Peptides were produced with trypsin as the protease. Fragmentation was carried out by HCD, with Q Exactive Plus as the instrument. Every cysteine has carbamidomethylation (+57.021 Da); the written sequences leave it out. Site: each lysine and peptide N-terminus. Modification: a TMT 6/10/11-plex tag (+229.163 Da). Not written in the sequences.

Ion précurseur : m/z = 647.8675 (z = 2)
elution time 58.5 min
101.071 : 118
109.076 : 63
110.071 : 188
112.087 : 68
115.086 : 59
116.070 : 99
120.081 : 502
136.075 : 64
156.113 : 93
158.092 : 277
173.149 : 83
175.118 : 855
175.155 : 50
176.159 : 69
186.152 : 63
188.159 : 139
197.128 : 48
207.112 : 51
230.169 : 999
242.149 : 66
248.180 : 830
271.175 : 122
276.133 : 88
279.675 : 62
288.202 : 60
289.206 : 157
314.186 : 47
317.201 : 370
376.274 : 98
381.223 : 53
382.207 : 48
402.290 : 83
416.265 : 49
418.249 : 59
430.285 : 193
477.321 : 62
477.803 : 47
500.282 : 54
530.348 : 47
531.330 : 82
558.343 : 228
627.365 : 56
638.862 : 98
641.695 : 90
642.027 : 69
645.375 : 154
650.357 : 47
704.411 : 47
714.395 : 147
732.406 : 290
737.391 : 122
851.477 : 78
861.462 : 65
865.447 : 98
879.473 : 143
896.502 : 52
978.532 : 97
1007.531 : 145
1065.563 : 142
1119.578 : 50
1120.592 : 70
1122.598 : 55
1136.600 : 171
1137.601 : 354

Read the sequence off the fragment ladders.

The neutral mass is 1293.720 Da for the 2+ precursor at m/z 647.8675.

The y-ion series, read from the C-terminus, with a start of 19.018 (water plus a proton):
y1 175.118: +156.100 = R
y2 288.202: +113.084 = L/I
y(n) 650.357: +362.155 = a gap that this step does not resolve
y(n) 737.391: +87.034 = S
y(n) 865.447: +128.056 = Q
y(n) 978.532: +113.085 = L/I
MH+ - last y ion: 316.20 = S with the terminal +229.16

b ladder, read from the N-terminal end, beginning with a proton (1.007):
b1 317.201: +316.194 = S with the terminal +229.16
b2 430.285: +113.084 = L/I
b3 558.343: +128.058 = Q
b4 645.375: +87.032 = S
b5 732.406: +87.031 = S
b6 879.473: +147.067 = F
b7 1007.531: +128.058 = Q
(MH+ - H2O) less the final b ion: 269.19 = a gap, perhaps L/I + R

The matched peptide is SLQSSFQLR, calculated mass 1293.724 Da. These steps cannot tell L from I.

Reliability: confident
Annotation: 101.071 -> imm. Q | 112.087 -> imm. R-NH3 | 120.081 -> imm. F | 158.092 -> y1-NH3+ | 175.118 -> y1+ | 230.169 -> tag ion | 242.149 -> LQ internal | 271.175 -> y2-NH3+ | 276.133 -> FQ internal | 288.202 -> y2+ | 289.206 -> a1+ | 317.201 -> b1+ | 402.290 -> a2+ | 430.285 -> b2+ | 530.348 -> a3+ | 558.343 -> b3+ | 627.365 -> b4-H2O+ | 638.862 -> precursor-H2O++ | 645.375 -> b4+ | 650.357 -> y5+ | 704.411 -> a5+ | 714.395 -> b5-H2O+ | 732.406 -> b5+ | 737.391 -> y6+ | 851.477 -> a6+ | 861.462 -> b6-H2O+ | 865.447 -> y7+ | 879.473 -> b6+ | 978.532 -> y8+ | 1007.531 -> b7+